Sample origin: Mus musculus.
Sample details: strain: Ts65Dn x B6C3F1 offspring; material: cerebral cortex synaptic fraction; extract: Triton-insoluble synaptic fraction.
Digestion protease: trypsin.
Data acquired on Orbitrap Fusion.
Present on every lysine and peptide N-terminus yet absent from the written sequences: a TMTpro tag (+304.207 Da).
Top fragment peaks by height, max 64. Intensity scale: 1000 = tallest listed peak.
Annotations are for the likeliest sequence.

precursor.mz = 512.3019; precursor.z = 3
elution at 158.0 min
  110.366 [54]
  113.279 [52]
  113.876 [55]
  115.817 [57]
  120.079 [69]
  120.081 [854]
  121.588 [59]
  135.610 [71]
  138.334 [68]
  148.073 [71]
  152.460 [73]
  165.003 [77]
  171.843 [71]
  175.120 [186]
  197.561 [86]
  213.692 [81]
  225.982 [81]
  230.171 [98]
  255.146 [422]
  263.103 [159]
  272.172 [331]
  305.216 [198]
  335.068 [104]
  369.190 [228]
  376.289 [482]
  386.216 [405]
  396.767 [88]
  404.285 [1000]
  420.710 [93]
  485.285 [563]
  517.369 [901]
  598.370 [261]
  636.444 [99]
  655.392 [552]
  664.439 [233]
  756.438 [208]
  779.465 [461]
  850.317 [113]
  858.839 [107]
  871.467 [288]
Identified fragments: 175.120 y1; 272.172 y2; 386.216 y3; 485.285 y4; 598.370 y5; 655.392 y6; 756.438 y7; 871.467 y8; 404.285 b1; 517.369 b2; 664.439 b3; 779.465 b4; 255.146 y2-NH3; 369.190 y3-NH3; 376.289 a1; 636.444 a3; 263.103 int FD; 120.081 F immonium; 305.216 cleaved tag
Call: VLFDTGLVNPR 99%
Explained intensity: 83%
Bond coverage: 10 of 10
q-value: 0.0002
From protein: Nidogen-1 (Nid1, P10493)
Position in protein: 1055-1065
Taxon: Mus musculus
Observed mass: 1533.884 Da
Stretches of unproven order: none